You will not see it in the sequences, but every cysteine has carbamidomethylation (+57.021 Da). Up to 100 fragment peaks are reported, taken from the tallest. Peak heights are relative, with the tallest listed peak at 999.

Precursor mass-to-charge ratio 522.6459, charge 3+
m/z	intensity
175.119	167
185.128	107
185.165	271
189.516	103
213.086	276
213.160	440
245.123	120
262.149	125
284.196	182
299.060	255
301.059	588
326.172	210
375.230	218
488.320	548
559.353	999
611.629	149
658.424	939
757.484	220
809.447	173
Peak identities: 175.119 -> y1; 262.149 -> y2; 375.230 -> y3; 488.320 -> y4; 559.353 -> y5; 658.424 -> y6; 757.484 -> y7; 213.160 -> b2; 284.196 -> b3; 809.447 -> b8; 245.123 -> y2-NH3; 185.165 -> a2; 185.128 -> internal-LA; 213.086 -> internal-PD; 326.172 -> internal-PDL
Candidates:
1. VLAAPDLEVVALLSR (very high, 99%)
Elemental formula: C71H124N18O21 | Monoisotopic mass: 1564.9188 Da | Mass error: -1.9 ppm | Matched intensity: 82% | Cleavages seen: 9 of 14 | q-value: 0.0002 | Protein match: ESX-5 secretion-associated protein EspG5 (espG5, O53943) | Location: 77-91 | Organism: Mycobacterium tuberculosis | Order not fixed by the main ion series: V1-L2, A4-E8

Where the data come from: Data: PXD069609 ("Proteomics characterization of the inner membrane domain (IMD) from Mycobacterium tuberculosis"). The sample was sourced from Mycobacterium tuberculosis TBR27. Conditions of this sample: material: inner membrane domain fraction; medium: Middlebrook 7H9 with OADC. Enzyme used for proteolysis: trypsin. For these measurements the instrument was Q Exactive.